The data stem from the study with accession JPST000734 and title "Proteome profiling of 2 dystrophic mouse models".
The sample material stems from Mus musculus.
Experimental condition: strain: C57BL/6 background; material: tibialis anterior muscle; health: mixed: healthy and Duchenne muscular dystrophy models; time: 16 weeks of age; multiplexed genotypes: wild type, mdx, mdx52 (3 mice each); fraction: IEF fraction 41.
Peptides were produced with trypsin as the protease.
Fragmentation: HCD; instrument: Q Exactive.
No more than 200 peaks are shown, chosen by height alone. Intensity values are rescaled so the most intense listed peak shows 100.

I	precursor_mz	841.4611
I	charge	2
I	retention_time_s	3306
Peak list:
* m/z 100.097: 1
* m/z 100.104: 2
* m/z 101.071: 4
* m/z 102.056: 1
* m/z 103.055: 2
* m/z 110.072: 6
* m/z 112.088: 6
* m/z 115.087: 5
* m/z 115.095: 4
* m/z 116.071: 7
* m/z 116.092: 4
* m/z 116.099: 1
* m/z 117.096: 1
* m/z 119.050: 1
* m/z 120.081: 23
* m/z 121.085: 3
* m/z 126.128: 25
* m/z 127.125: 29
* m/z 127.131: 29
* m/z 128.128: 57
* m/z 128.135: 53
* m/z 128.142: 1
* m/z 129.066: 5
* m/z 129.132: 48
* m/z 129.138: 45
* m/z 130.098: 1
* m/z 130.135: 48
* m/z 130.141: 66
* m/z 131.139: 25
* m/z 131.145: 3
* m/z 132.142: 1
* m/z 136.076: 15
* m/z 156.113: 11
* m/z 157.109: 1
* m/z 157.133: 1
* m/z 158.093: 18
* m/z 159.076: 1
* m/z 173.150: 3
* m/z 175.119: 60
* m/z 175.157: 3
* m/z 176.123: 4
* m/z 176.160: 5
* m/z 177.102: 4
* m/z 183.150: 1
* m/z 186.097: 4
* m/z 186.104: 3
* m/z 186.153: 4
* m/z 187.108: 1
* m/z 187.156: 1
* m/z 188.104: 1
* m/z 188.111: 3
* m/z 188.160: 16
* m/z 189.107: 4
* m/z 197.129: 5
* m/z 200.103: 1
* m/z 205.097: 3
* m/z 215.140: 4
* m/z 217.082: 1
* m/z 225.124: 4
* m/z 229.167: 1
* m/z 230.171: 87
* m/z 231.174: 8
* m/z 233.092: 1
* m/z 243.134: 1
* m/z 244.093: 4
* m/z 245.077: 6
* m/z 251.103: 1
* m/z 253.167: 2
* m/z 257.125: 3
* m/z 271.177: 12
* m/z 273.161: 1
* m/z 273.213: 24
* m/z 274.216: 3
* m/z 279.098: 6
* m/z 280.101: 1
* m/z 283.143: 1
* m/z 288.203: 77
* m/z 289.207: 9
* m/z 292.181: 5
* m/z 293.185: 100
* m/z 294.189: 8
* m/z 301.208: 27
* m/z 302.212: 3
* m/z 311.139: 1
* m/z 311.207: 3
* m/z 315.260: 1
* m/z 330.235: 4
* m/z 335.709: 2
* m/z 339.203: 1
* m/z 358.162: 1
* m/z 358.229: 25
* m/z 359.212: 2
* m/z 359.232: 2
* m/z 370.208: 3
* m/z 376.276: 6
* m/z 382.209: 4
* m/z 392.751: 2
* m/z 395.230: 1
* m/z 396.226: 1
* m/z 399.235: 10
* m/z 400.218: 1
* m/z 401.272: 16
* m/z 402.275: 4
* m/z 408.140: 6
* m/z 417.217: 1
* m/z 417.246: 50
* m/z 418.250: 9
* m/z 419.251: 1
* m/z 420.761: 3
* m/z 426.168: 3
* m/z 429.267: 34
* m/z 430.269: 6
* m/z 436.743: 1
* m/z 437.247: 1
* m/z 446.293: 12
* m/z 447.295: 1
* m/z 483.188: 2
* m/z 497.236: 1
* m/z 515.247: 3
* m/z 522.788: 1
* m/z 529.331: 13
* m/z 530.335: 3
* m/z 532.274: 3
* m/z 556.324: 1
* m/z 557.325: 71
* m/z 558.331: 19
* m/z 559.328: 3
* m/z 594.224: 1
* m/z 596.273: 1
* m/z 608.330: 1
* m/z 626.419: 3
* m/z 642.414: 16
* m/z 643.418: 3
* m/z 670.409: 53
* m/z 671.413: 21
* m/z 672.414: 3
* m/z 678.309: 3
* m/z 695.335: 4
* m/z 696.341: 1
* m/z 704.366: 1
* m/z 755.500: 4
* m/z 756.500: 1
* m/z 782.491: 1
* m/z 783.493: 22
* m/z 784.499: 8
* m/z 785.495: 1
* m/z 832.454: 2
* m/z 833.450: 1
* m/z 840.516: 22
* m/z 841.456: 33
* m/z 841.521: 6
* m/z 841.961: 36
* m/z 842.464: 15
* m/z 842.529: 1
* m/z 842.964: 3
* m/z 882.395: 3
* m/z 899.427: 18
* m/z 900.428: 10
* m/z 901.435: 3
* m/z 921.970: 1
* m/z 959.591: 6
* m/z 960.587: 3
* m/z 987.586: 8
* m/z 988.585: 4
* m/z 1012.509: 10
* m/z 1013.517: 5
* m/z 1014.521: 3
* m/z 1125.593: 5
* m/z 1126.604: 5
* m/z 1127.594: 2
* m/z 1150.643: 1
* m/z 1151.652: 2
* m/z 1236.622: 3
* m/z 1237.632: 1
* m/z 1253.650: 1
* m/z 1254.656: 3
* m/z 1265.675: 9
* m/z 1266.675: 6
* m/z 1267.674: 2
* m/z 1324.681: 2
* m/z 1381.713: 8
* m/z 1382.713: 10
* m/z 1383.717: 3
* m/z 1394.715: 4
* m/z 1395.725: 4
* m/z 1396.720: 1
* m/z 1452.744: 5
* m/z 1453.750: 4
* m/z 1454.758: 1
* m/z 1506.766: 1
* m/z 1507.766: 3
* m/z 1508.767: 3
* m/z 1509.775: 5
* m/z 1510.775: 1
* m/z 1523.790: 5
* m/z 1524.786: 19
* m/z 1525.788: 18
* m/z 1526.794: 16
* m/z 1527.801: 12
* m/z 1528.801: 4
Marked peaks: [(230.171, "cleaved tag"), (288.203, "y2"), (557.325, "b4"), (130.141, "tag reporter"), (175.119, "y1"), (128.128, "tag reporter"), (670.409, "b5"), (128.135, "tag reporter"), (417.246, "y3"), (130.135, "tag reporter"), (129.132, "tag reporter"), (129.138, "tag reporter"), (841.961, "precursor^2 isotope"), (429.267, "b3"), (841.456, "precursor^2"), (127.131, "tag reporter"), (127.125, "tag reporter"), (301.208, "b1"), (358.229, "b2"), (131.139, "tag reporter"), (126.128, "tag reporter"), (273.213, "a1"), (120.081, "imm F"), (783.493, "b6"), (671.413, "b5 isotope"), (558.331, "b4 isotope"), (899.427, "y7"), (158.093, "y1-NH3"), (401.272, "a3"), (642.414, "a5"), (136.076, "imm Y"), (842.464, "precursor^2 2nd isotope"), (529.331, "a4"), (271.177, "y2-NH3"), (900.428, "y7 isotope"), (1012.509, "y8"), (1382.713, "y12 isotope"), (399.235, "y3-H2O"), (418.250, "y3 isotope"), (289.207, "y2 isotope"), (1265.675, "b10"), (987.586, "b8"), (784.499, "b6 isotope"), (1381.713, "y12"), (231.174, "cleaved tag isotope"), (1266.675, "b10 isotope"), (112.088, "imm R-NH3"), (245.077, "internal DE"), (279.098, "internal YD"), (959.591, "a8"), (430.269, "b3 isotope"), (408.140, "internal YDE"), (1126.604, "y9 isotope"), (1125.593, "y9"), (1013.517, "y8 isotope"), (129.066, "internal GA"), (215.140, "internal EI-CO"), (402.275, "a3 isotope"), (988.585, "b8 isotope"), (1395.725, "b11 isotope"), (101.071, "imm Q"), (755.500, "a6"), (177.102, "internal GF-CO"), (695.335, "y5"), (176.123, "y1 isotope"), (225.124, "internal EI-H2O"), (330.235, "a2"), (1394.715, "b11"), (274.216, "a1 isotope"), (257.125, "internal GAQ"), (205.097, "internal GF"), (302.212, "b1 isotope"), (532.274, "y4"), (643.418, "a5 isotope"), (121.085, "imm F isotope"), (131.145, "tag reporter"), (842.964, "precursor^2 3rd isotope"), (515.247, "y4-NH3"), (901.435, "y7 2nd isotope"), (1014.521, "y8 2nd isotope"), (678.309, "y5-NH3"), (370.208, "internal GAQL"), (426.168, "internal FYD"), (1236.622, "y10-NH3"), (1383.717, "y12 2nd isotope"), (530.335, "a4 isotope"), (960.587, "a8 isotope"), (672.414, "b5 2nd isotope"), (882.395, "y7-NH3"), (359.232, "b2 isotope"), (832.454, "precursor-H2O^2"), (1324.681, "y11"), (1267.674, "b10 2nd isotope"), (483.188, "internal GFYD"), (251.103, "internal YD-CO"), (1237.632, "y10-NH3 isotope"), (419.251, "y3 2nd isotope"), (102.056, "imm E"), (283.143, "internal FY-CO"), (1150.643, "b9"), (243.134, "internal EI"), (157.109, "y1-H2O"), (696.341, "y5 isotope"), (217.082, "internal DE-CO"), (1396.720, "b11 2nd isotope"), (1253.650, "y10"), (756.500, "a6 isotope"), (200.103, "internal AQ"), (280.101, "internal YD isotope"), (785.495, "b6 2nd isotope"), (132.142, "tag reporter isotope"), (358.162, "internal DEI"), (400.218, "y3-NH3"), (311.139, "internal FY"), (128.142, "tag reporter")]
Rank 1: [TMT6plex]-AGAQLIGFYDEIR - confident, 99%
Mods: a TMT 6/10/11-plex tag on the N-terminus
Molecular formula: C74[13C]4H121N18[15N]O22
Matched intensity: 78%
Bonds covered: 11 of 12
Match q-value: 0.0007
Order not fixed by the main ion series: G7-F8